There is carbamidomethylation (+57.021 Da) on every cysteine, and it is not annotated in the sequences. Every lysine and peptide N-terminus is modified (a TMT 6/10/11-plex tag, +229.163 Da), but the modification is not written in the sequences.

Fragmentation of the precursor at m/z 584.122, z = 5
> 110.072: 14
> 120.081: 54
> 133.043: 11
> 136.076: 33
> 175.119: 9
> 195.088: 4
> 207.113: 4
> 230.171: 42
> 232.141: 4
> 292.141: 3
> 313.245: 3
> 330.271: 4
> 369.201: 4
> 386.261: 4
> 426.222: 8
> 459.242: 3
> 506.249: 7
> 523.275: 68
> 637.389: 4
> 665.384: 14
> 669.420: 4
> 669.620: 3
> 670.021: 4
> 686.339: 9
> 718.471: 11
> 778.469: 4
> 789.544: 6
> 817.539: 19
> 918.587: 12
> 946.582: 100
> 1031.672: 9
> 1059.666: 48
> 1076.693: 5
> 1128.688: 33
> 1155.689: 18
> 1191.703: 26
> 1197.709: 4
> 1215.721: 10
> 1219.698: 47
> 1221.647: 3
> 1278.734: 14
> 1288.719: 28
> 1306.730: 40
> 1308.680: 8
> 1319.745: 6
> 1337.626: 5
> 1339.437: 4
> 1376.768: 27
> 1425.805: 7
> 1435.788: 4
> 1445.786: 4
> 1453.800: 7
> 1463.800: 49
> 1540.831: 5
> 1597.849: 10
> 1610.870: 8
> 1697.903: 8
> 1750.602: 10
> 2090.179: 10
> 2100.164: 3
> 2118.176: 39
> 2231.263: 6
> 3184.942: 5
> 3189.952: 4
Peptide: MKVELCSFSGYKIYPGHGR - 99%
Elemental formula: C124[13C]12H213N30[15N]3O33S2; Monoisotopic mass: 2915.5759 Da; Matched intensity: 85%; Protein: Large ribosomal subunit protein eL24 (RPL24, P83731); Taxon: Homo sapiens
Labelled peaks: 946.582: b_4 | 523.275: y_5 | 120.081: imm(F) | 1463.800: y_11 | 1059.666: b_5 | 1219.698: b_6 | 230.171: cleaved tag | 1306.730: b_7 | 2118.176: b_12 | 136.076: imm(Y) | 1288.719: b_7-H2O | 1376.768: y_10 | 1191.703: a_6 | 817.539: b_3 | 665.384: internal SGYK | 110.072: imm(H) | 1278.734: a_7 | 918.587: a_4 | 718.471: b_2 | 133.043: imm(C(cam)) | 1597.849: b_10 | 2090.179: a_12 | 686.339: y_6 | 1031.672: a_5 | 175.119: y_1 | 1610.870: y_12 | 426.222: y_4 | 1697.903: y_13 | 506.249: y_5-NH3 | 1425.805: a_8 | 1453.800: b_8 | 789.544: a_3 | 1319.745: y_9 | 2231.263: b_13 | 1540.831: b_9 | 1445.786: y_11-H2O | 1435.788: b_8-H2O | 195.088: internal GH | 369.201: y_3 | 232.141: y_2 | 292.141: internal PGH | 2100.164: b_12-H2O

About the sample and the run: The sample was sourced from Homo sapiens. Protease for the digest: trypsin. For these measurements the instrument was Q Exactive HF-X. Fragments with a clear isotope pattern were recalculated as singly charged ions.